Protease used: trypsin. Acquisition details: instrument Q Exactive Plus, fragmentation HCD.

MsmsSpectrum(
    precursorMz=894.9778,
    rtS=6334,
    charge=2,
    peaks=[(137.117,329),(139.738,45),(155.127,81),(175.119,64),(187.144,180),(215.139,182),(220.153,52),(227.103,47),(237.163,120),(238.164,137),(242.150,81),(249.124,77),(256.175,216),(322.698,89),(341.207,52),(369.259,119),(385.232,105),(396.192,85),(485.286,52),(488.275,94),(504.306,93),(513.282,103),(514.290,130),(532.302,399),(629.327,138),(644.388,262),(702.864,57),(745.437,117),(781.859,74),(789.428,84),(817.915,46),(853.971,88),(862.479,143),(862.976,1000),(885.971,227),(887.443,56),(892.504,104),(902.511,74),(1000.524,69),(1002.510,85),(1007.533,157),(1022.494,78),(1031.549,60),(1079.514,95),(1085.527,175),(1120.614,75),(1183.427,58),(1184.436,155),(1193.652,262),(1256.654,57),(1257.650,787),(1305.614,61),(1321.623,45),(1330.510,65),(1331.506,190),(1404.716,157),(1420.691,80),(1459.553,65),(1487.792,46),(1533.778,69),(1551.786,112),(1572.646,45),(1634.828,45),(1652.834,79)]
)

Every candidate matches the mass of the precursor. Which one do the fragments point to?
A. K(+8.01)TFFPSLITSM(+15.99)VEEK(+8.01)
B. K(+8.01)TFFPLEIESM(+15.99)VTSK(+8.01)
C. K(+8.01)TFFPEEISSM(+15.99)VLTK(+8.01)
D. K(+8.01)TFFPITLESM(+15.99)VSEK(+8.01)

C, sequence K(+8.01)TFFPEEISSM(+15.99)VLTK(+8.01). Matched b and y ions stand at 12 for A, 12 for B, 22 for C and 12 for D.

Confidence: 99%
Assigned peaks:
137.117  y1-H2O
155.127  y1
220.153  b2-H2O
238.164  b2
256.175  y2
369.259  y3
385.232  b3
396.192  int TFF
504.306  a4
514.290  b4-H2O
532.302  b4
629.327  y11²⁺
702.864  y12²⁺
789.428  y7
817.915  b14²⁺
862.976  precursor-CH4SO²⁺
885.971  precursor-H2O²⁺
887.443  b7
902.511  y8
1000.524  b8
1031.549  y9
1193.652  y11-CH4SO
1257.650  y11
1321.623  b11
1404.716  y12
1420.691  b12
1487.792  y13-CH4SO
1533.778  b13
1551.786  y13
1634.828  b14
1652.834  y14